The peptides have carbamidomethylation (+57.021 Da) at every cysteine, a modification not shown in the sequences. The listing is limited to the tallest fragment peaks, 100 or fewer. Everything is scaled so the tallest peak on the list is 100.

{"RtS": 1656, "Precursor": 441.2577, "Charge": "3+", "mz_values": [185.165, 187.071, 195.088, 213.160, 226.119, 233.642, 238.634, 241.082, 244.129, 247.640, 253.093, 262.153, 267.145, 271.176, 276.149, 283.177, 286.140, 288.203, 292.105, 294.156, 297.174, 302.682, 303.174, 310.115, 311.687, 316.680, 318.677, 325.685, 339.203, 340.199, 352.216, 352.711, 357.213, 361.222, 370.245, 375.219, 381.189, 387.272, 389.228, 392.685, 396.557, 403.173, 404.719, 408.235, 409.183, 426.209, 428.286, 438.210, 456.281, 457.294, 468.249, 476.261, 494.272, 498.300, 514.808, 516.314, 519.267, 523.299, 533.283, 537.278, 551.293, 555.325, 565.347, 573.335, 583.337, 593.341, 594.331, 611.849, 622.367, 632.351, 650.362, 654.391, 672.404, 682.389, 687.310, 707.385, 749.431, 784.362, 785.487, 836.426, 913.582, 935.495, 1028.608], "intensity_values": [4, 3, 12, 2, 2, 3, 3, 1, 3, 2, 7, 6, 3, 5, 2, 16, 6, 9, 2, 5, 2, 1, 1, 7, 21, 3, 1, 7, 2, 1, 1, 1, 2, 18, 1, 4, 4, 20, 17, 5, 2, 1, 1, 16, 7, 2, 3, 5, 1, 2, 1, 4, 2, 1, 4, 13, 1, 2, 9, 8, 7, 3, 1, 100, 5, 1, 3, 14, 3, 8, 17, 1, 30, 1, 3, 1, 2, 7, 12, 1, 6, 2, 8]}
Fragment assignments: 288.20 y2; 387.27 y3; 516.31 y4; 573.34 y5; 672.40 y6; 785.49 y7; 913.58 y8; 457.29 y8^2+; 1028.61 y9; 514.81 y9^2+; 583.34 y10^2+; 389.23 y10^3+; 611.85 y11^2+; 408.24 y11^3+; 294.16 b3; 409.18 b4; 537.28 b5; 650.36 b6; 325.69 b6^2+; 749.43 b7; 375.22 b7^2+; 935.50 b9; 468.25 b9^2+; 271.18 y2-17; 370.25 y3-17; 498.30 y4-18; 555.33 y5-18; 654.39 y6-18; 276.15 b3-18; 519.27 b5-18; 632.35 b6-18; 316.68 b6-18^2+; 381.19 a4; 622.37 a6; 185.17 int(LV-28); 187.07 int(GE); 195.09 int(GH); 213.16 int(LV); 244.13 int(DK); 253.09 int(HD); 286.14 int(VGE); 310.12 int(GHD); 357.21 int(DKL); 438.21 int(GHDK); 456.28 int(DKLV); 494.27 int(HDKL)
Candidates, best first:
- VGHDKLVGEVIR [99%]
Mods: none
Matched intensity: 73%
Bond coverage: 10 of 11
Protein match: V-type proton ATPase catalytic subunit A (CTHT_0027860, G0S792)
Residues: 244-255
Protein's organism: Chaetomium thermophilum

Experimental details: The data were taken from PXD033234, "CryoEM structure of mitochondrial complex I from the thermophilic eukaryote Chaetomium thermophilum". The sample was obtained from Thermochaetoides thermophila. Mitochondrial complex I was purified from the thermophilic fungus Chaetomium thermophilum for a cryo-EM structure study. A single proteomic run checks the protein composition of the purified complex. Conditions of this sample: material: purified mitochondrial complex I. Digestion enzyme: trypsin. For these measurements the instrument was Orbitrap Fusion Lumos and fragmentation was done by HCD.